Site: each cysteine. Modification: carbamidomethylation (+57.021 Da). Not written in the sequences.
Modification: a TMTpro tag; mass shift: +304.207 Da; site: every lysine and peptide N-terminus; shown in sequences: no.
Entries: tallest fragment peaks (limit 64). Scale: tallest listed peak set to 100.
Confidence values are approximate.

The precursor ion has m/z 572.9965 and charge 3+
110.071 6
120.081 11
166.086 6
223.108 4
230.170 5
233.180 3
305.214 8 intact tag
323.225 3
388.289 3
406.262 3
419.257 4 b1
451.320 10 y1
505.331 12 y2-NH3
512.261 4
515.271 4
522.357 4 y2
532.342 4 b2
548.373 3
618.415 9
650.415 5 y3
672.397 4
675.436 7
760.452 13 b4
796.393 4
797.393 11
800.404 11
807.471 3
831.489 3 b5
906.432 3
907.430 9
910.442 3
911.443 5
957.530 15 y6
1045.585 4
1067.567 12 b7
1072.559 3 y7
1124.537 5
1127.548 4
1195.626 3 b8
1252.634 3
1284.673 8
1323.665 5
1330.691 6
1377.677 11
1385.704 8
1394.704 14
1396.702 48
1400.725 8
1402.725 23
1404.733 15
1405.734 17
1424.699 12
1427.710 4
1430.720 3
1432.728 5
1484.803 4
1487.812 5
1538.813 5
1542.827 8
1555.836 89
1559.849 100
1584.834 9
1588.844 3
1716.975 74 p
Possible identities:
1. NLLDAVDQAK, carrying a sodium ion in place of a proton (+21.982 Da) at an undetermined site	0.40
2. other	0.60
Measured neutral mass: 1715.968 Da

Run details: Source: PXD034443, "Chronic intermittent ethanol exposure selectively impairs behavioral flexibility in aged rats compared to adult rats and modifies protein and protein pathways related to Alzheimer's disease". Taxonomy: Rattus norvegicus. Experimental condition: material: hippocampus; time: aged (70 weeks old at start); tmt mix: ethanol gavage and water gavage rats; fraction: 4. Enzymatic digestion was performed using trypsin. The measurements were made on Q Exactive HF.